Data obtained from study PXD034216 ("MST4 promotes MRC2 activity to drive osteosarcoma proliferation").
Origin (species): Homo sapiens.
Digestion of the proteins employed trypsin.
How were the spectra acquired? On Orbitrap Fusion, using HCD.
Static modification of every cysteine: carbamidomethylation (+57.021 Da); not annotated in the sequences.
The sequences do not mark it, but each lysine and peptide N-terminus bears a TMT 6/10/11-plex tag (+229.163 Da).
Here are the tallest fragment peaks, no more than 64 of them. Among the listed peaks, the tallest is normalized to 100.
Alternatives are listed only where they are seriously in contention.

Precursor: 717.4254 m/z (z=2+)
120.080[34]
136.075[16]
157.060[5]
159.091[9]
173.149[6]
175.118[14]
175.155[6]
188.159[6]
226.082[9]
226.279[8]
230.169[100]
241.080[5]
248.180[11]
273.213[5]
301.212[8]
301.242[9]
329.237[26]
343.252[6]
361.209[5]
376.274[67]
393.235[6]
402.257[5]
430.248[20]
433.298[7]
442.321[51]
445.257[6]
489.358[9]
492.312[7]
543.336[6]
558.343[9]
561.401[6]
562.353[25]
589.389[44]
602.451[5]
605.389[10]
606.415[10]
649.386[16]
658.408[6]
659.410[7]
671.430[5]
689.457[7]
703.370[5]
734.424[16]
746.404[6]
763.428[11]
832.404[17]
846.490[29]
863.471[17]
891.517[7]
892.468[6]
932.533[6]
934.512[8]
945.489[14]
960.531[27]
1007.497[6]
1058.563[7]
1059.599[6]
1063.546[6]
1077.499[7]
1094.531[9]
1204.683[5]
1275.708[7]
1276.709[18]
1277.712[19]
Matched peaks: whole tag (230.169), y1+ (376.274), b2+ (430.248), b5+ (832.404), b6+ (945.489), y2+ (489.358), b1+ (301.212), y5+ (891.517), b7+ (1058.563), b3+ (543.336), a2+ (402.257), y3+ (602.451), a1+ (273.213), b4+ (703.370)
Ranked matches:
  AEICELLK (confidence 99%)
Molecular formula: C58[13C]8H114N12[15N]2O18S; Precursor mass error: -0.2 ppm; Explained intensity: 31%; Taxon: Homo sapiens; Order taken from the database: none